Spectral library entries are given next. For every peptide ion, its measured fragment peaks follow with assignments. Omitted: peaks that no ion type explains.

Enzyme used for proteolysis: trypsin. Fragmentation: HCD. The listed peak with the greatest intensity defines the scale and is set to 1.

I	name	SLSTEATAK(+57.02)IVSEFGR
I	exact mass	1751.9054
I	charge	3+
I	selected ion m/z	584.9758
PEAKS
	159.113 ... 0.536 (int(VS-CO))
	169.097 ... 0.054 (int(VS-H2O))
	171.076 ... 0.061 (int(ST-H2O))
	173.128 ... 1.000 (a2)
	175.119 ... 0.102 (y1)
	187.108 ... 0.193 (int(VS))
	189.086 ... 0.045 (int(ST))
	201.123 ... 0.353 (b2)
	231.097 ... 0.056 (int(TE))
	334.142 ... 0.076 (int(EFG))
	379.208 ... 0.099 (y3)
	582.823 ... 0.055 (y10²⁺)
	595.283 ... 0.281 (y5)
	618.341 ... 0.125 (y11²⁺)
	682.859 ... 0.077 (y12²⁺)
	683.360 ... 0.099 (y12²⁺ M+1)
	694.352 ... 0.280 (y6)
	733.381 ... 0.127 (y13²⁺)
	767.898 ... 0.044 (y14-H2O²⁺)
	768.398 ... 0.073 (y14-H2O²⁺ M+1)
	776.901 ... 0.534 (y14²⁺)
	777.403 ... 0.655 (y14²⁺ M+1)
	807.435 ... 0.260 (y7)
	992.553 ... 0.122 (y8)
	1063.590 ... 0.097 (y9)
	1164.634 ... 0.077 (y10)
Reliability: probable

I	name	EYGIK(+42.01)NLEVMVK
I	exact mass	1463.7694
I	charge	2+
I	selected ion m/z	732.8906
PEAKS
	126.091 ... 1.000 (Imm-K(ac)-NH3)
	129.102 ... 0.381 (y1-H2O)
	130.086 ... 0.253 (y1-NH3)
	136.076 ... 0.408 (Imm-Y)
	143.118 ... 0.765 (Imm-K(ac))
	147.113 ... 0.625 (y1)
	246.181 ... 0.340 (y2)
	265.118 ... 0.838 (a2)
	275.102 ... 0.571 (b2-H2O)
	293.112 ... 0.181 (b2)
	341.219 ... 0.179 (int(GIK(+42.01)))
	350.135 ... 0.312 (b3)
	357.177 ... 0.152 (int(NLE))
	377.221 ... 0.479 (y3)
	398.238 ... 0.170 (int(IK(+42.01)N))
	456.246 ... 0.171 (int(NLEV))
	476.290 ... 0.347 (y4)
	501.789 ... 0.306 (y8²⁺)
	558.325 ... 0.168 (y9²⁺)
	586.837 ... 0.185 (y10²⁺)
	605.334 ... 0.372 (y5)
	615.313 ... 0.201 (b5-H2O)
	718.418 ... 0.264 (y6)
	832.458 ... 0.858 (y7)
	842.437 ... 0.154 (b7-H2O)
	1002.566 ... 0.918 (y8)
	1172.664 ... 0.347 (y10)
Reliability: probable